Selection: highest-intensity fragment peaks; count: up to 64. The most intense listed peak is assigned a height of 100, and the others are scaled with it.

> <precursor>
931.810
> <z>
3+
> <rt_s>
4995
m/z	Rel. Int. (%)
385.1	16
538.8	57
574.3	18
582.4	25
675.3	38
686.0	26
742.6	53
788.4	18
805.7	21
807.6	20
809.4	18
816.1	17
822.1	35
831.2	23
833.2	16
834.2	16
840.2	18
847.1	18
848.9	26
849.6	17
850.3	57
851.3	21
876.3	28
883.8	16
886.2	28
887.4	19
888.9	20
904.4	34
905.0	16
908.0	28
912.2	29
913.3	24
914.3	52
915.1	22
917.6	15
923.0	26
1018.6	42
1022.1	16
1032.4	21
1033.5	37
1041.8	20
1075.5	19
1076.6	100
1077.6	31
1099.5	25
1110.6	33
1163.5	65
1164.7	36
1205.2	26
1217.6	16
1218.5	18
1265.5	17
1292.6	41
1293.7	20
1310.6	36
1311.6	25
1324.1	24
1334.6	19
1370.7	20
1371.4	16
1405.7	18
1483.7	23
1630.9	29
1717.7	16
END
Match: LSALPVDSEGSSNLLFSPEYIDVNVK
P(correct): 90%
Modified residues: none; Theoretical neutral mass: 2792.4120 Da; Share of listed intensity explained: 47%; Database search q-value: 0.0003; Observed mass: 2792.408 Da
Peak annotations: y5+ at 574.3; y7+ at 850.3; y9+ at 1076.6; y9++ at 538.8; y10+ at 1163.5; y10++ at 582.4; y11+ at 1310.6; y22++ at 1205.2; b4+ at 385.1; b14+ at 1370.7; b14++ at 686.0; b15+ at 1483.7; b15++ at 742.6; b16+ at 1630.9; b16++ at 816.1; b17+ at 1717.7; b18++ at 908.0; b21++ at 1110.6; b23++ at 1217.6; b25++ at 1324.1; y12-H2O+ at 1405.7; y7+ 13C at 851.3; y9+ 13C at 1077.6; y10+ 13C at 1164.7; y11+ 13C at 1311.6

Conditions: Enzyme used for proteolysis: trypsin. Fragmentation was done with CID. Fragment masses are of low resolution, good to about 0.5 m/z.